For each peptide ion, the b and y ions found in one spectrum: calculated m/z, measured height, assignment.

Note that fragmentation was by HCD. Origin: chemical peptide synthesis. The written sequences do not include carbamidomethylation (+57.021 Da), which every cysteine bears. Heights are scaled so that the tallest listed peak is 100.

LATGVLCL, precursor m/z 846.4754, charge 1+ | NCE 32
(185.128, 14) b2
(286.176, 9) b3
(292.133, 100) y2
(343.198, 38) b4
(405.217, 46) y3
(442.266, 99) b5
(555.350, 21) b6
(662.354, 8) y6
(715.381, 11) b7
(733.391, 4) y7

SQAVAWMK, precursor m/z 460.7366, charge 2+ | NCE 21
(147.113, 3) y1
(216.098, 53) b2
(278.153, 3) y2
(287.135, 16) b3
(386.203, 3) b4
(417.221, 4) y7++
(457.241, 2) b5
(464.233, 4) y3
(535.270, 17) y4
(634.338, 21) y5
(705.375, 100) y6

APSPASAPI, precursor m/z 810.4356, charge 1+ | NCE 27
(169.097, 4) b2
(229.155, 12) y2
(256.129, 8) b3
(300.192, 2) y3
(353.182, 17) b4
(424.219, 12) b5
(511.251, 18) b6
(555.314, 35) y6
(582.288, 100) b7
(642.346, 4) y7
(679.341, 2) b8
(739.398, 3) y8

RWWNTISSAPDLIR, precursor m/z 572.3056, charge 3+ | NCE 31
(175.119, 5) y1
(288.203, 3) y2
(307.187, 24) y5++
(342.706, 4) y6++
(372.682, 14) b5++
(401.287, 14) y3
(429.224, 4) b6++
(472.741, 6) b7++
(516.314, 6) y4
(529.267, 8) b3
(613.367, 76) y5
(643.310, 23) b4
(684.404, 11) y6
(744.358, 75) b5
(771.436, 22) y7
(857.442, 15) b6
(858.468, 100) y8
(944.474, 3) b7
(971.552, 4) y9
(1031.506, 3) b8
(1102.543, 3) b9

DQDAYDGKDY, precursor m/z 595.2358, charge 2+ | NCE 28
(182.081, 100) y1
(244.093, 66) b2
(297.108, 13) y2
(359.120, 45) b3
(430.157, 14) b4
(482.225, 37) y4
(597.251, 37) y5
(760.315, 43) y6
(831.352, 26) y7
(946.379, 77) y8

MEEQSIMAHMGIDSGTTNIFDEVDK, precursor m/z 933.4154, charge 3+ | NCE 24
(261.090, 84) b2
(390.133, 32) b3
(518.192, 34) b4
(752.346, 64) y6
(865.430, 31) y7
(871.401, 25) y16++
(939.931, 27) y17++
(975.449, 44) y18++
(1040.969, 81) y19++
(1080.521, 21) y9
(1097.511, 47) y20++
(1141.027, 99) y21++
(1205.057, 44) y22++
(1238.590, 29) y11
(1269.578, 100) y23++
(1325.622, 44) y12
(1440.649, 30) y13
(1610.754, 24) y15

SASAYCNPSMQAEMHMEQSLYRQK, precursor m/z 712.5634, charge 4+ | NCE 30
(147.113, 3) y1
(159.076, 31) b2
(246.108, 9) b3
(480.209, 3) b5
(594.336, 5) y4
(660.330, 9) y10++
(698.657, 54) y17+++
(725.850, 12) y11++
(736.671, 14) y18+++
(790.015, 4) y19+++
(790.371, 19) y12++
(794.452, 5) y6
(825.890, 47) y13++
(889.919, 29) y14++
(922.510, 5) y7
(955.440, 36) y15++
(998.956, 29) y16++
(1047.482, 100) y17++
(1104.503, 32) y18++
(1182.594, 5) y9
(1184.519, 10) y19++

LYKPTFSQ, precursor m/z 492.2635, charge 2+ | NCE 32
(147.076, 67) y1
(234.108, 49) y2
(277.155, 10) b2
(381.177, 10) y3
(482.225, 5) y4
(579.277, 71) y5
(603.350, 5) b5
(707.372, 100) y6
(750.419, 14) b6
(837.451, 9) b7
(870.436, 43) y7

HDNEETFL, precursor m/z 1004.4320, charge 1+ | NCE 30
(253.093, 85) b2
(367.136, 32) b3
(496.179, 79) b4
(625.221, 100) b5
(726.269, 69) b6
(873.337, 46) b7

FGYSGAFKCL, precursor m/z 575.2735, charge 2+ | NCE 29
(132.102, 23) y1
(205.097, 43) b2
(292.133, 39) y2
(368.160, 20) b3
(420.228, 36) y3
(455.193, 8) b4
(473.229, 10) y8++
(567.296, 37) y4
(583.251, 12) b6
(638.333, 11) y5
(695.354, 58) y6
(782.387, 100) y7
(945.450, 25) y8
(1002.471, 46) y9
(1018.445, 13) b9